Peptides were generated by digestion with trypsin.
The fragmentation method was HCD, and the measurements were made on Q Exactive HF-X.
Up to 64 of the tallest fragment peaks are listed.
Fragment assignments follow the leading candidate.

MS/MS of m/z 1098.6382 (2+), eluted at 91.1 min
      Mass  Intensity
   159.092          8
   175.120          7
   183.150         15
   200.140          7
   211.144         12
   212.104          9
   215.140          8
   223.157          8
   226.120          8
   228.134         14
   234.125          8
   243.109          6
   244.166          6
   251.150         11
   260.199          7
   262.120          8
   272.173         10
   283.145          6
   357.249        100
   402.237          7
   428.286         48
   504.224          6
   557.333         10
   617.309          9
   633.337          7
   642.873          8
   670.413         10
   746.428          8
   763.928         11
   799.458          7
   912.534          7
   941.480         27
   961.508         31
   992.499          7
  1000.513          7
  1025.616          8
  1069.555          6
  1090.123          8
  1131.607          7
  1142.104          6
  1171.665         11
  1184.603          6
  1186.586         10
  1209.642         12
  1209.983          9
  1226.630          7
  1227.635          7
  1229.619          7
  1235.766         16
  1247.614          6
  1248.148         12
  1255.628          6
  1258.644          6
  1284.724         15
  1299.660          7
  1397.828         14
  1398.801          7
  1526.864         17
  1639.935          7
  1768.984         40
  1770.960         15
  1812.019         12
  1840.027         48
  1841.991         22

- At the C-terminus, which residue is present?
  Lysine [K].

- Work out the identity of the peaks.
  183.150 (internal PI-CO), 211.144 (internal PI), 226.120 (internal QP), 260.199 (y2), 357.249 (y3), 428.286 (y4), 557.333 (y5), 633.337 (b5), 642.873 (b11^2), 670.413 (y6), 746.428 (b6), 763.928 (b13^2), 799.458 (y7), 912.534 (y8), 961.508 (b8), 1025.616 (y9), 1090.123 (prec-NH3^2), 1171.665 (b10), 1235.766 (y11), 1284.724 (b11), 1397.828 (b12), 1526.864 (b13), 1639.935 (b14), 1768.984 (b15), 1812.019 (a16), 1840.027 (b16)

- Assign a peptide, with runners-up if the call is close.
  {"SREIFLSQPILLELEAPLK": "confident, 99%"}

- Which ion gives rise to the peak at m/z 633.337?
  Ion: b5. m/z: 633.337. Corresponds to the first 5 residues (SREIF), charge 1+.